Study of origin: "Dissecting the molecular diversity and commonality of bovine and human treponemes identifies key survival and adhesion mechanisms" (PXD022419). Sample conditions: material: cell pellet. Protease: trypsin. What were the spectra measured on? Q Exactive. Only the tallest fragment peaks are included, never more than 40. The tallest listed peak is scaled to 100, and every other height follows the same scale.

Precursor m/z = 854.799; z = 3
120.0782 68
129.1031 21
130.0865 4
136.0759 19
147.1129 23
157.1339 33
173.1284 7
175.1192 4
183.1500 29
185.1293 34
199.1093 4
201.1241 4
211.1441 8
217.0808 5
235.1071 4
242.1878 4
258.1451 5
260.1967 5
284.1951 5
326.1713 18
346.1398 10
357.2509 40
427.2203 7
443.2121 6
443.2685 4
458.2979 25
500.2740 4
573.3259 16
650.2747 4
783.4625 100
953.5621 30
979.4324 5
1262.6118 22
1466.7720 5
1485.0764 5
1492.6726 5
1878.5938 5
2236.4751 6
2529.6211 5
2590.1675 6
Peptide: ALVDTLKADGYDFTVGIPIDTPIK
Match confidence: very likely, 90%
Next best: -
Mods: none
Elemental formula: C118H188N26O37
Calculated monoisotopic mass: 2561.3629 Da
Share of listed intensity explained: 88%
Protein: Cyclohex-1-ene-1-carbonyl-CoA dehydrogenase (FUT82_13575, A0A0B7GZ80)
Residues the ladder does not order: A1-L2, D4-T5, L6-D12, F13-V15, G16-I17, P18-I19
Fragment annotation: immonium F (120.0782); y1-18 (129.1031); y1-17 (130.0865); immonium Y (136.0759); y1 (147.1129); a2 (157.1339); TV-28 internal (173.1284); IP-28 internal (183.1500); b2 (185.1293); TP internal (199.1093); TV internal (201.1241); IP internal (211.1441); DT internal (217.0808); y2-18 (242.1878); TVG internal (258.1451); y2 (260.1967); b3 (284.1951); PID internal (326.1713); y3 (357.2509); PIDT internal (427.2203); y4 (458.2979); b5 (500.2740); y5 (573.3259); y7 (783.4625); y9 (953.5621); b12 (1262.6118)